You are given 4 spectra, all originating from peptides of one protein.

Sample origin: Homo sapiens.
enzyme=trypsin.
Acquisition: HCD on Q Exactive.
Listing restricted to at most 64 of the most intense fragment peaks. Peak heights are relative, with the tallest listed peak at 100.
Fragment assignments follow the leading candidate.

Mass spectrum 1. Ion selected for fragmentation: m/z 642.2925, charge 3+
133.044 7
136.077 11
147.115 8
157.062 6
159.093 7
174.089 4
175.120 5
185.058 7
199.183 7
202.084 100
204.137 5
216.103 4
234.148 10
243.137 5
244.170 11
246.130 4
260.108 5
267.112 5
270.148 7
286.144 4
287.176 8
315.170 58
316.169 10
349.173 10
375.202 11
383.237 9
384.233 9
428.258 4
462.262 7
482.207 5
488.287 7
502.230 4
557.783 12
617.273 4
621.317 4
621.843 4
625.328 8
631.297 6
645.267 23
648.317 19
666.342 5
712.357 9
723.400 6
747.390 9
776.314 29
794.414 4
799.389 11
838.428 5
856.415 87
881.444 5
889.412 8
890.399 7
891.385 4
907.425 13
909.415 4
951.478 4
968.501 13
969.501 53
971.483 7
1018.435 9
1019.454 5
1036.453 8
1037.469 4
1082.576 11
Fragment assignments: 147.115 y1, 204.137 y2, 375.202 y4, 488.287 y5, 648.317 y6, 747.390 y7, 907.425 y8, 1036.453 y9, 267.112 b2, 482.207 b5, 645.267 b6, 776.314 b7, 889.412 b8, 1018.435 b9, 631.297 y6-NH3, 890.399 y8-NH3, 1019.454 y9-NH3, 617.273 a6, 133.044 imm. C(cam), 136.077 imm. Y
Candidate peptides:
  HETGGYMLEC[Carbamidomethyl]VC[Carbamidomethyl]LGNGK (high)

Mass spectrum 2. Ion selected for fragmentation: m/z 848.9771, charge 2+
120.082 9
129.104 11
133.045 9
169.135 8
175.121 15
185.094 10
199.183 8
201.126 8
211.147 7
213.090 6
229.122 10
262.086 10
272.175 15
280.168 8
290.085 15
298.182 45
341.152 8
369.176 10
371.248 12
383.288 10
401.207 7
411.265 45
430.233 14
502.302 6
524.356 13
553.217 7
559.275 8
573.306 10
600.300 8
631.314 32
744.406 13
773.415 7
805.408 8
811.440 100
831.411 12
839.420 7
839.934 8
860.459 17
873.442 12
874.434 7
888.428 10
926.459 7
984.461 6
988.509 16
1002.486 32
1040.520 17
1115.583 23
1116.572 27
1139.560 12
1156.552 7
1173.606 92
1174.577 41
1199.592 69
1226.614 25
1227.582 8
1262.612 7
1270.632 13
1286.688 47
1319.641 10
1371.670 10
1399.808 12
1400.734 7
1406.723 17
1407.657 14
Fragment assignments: 175.121 y1, 272.175 y2, 371.248 y3, 573.306 y5, 773.415 y7, 860.459 y8, 988.509 y9, 1116.572 y10, 1173.606 y11, 1286.688 y12, 185.094 b2, 298.182 b3, 411.265 b4, 524.356 b5, 280.168 b3-H2O, 401.207 internal VSDV
Candidate peptides:
  SPLLIGQQSTVSDVPR (high)

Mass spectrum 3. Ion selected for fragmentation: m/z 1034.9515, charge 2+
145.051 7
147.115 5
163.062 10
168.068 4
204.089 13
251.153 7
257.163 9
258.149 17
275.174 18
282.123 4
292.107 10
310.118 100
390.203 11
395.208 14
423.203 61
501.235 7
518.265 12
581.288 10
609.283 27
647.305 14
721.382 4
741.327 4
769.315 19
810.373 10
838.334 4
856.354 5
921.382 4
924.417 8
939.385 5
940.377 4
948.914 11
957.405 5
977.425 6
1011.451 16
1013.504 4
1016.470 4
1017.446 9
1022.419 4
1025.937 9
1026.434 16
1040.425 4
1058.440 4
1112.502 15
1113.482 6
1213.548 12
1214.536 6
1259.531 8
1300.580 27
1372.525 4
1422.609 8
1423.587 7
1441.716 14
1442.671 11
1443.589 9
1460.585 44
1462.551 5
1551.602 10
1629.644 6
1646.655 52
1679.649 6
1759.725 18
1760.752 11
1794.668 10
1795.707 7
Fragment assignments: 147.115 y1, 275.174 y2, 390.203 y3, 518.265 y4, 647.305 y5, 810.373 y6, 924.417 y7, 1011.451 y8, 1112.502 y9, 1213.548 y10, 1300.580 y11, 1460.585 y12, 1646.655 y13, 1759.725 y14, 948.914 y15++, 977.425 y16++, 310.118 b3, 423.203 b4, 609.283 b5, 769.315 b6, 856.354 b7, 957.405 b8, 1058.440 b9, 1259.531 b11, 1422.609 b12, 1551.602 b13, 1679.649 b14, 1794.668 b15, 257.163 y2-H2O, 258.149 y2-NH3, 501.235 y4-NH3, 1443.589 y12-NH3, 1629.644 y13-NH3, 292.107 b3-H2O, 838.334 b7-H2O, 939.385 b8-H2O, 1040.425 b9-H2O, 282.123 a3, 395.208 a4, 581.288 a5, 1025.937 p-H2O++, 1026.434 p-NH3++, 251.153 internal HL
Candidate peptides:
  DGHLWC[Carbamidomethyl]STTSNYEQDQK (high)

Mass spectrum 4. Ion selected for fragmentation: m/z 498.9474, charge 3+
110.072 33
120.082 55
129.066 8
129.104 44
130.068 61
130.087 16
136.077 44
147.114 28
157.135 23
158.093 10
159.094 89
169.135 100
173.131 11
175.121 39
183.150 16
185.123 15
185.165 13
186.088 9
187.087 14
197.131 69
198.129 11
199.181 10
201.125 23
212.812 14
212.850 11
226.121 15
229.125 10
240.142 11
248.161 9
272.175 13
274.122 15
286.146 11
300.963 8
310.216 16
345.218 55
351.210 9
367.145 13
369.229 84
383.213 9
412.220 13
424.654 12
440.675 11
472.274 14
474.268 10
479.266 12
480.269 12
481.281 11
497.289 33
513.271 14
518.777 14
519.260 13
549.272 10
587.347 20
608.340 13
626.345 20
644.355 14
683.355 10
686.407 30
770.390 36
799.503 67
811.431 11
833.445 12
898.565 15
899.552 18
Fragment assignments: 175.121 y1, 272.175 y2, 369.229 y3, 497.289 y4, 770.390 y6, 513.271 b5, 626.345 b6, 158.093 y1-NH3, 480.269 y4-NH3, 608.340 b6-H2O, 412.220 internal PNSL, 159.094 imm. W
Candidate peptides:
  TPNSLLVSWQPPR (high)

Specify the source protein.
Fibronectin (FN1, P02751).